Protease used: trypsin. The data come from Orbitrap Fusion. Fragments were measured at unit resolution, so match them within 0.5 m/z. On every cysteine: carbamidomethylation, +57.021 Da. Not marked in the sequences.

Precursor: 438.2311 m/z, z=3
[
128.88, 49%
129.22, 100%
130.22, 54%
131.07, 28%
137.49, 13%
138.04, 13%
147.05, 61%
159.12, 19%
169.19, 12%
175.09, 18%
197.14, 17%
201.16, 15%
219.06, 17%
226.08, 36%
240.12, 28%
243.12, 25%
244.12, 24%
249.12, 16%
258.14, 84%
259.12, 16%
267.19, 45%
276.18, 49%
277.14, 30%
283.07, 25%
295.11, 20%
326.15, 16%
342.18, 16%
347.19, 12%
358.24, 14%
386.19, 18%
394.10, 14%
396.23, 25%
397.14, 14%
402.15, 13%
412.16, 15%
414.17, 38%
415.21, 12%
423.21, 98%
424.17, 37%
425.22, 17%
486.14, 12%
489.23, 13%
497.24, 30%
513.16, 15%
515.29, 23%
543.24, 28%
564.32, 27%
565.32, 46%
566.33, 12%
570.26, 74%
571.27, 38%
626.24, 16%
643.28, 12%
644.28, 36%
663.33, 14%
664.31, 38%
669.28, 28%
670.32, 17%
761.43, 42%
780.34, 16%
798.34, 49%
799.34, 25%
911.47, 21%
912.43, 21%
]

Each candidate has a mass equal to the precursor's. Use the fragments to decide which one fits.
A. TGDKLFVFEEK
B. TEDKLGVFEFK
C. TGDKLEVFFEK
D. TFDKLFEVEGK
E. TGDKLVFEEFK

It is C, TGDKLEVFFEK. Ion matches (b and y): 11 for A, 5 for B, 13 for C, 2 for D and 11 for E.

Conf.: 99%
Fragment ions: 147.05 [y1], 159.12 [b2], 249.12 [b5-H2O++], 258.14 [b5++], 276.18 [y2], 402.15 [b4], 423.21 [y3], 424.17 [y3 M+1], 515.29 [b5], 570.26 [y4], 626.24 [b6-H2O], 644.28 [b6], 669.28 [y5], 798.34 [y6], 799.34 [y6 M+1], 911.47 [y7]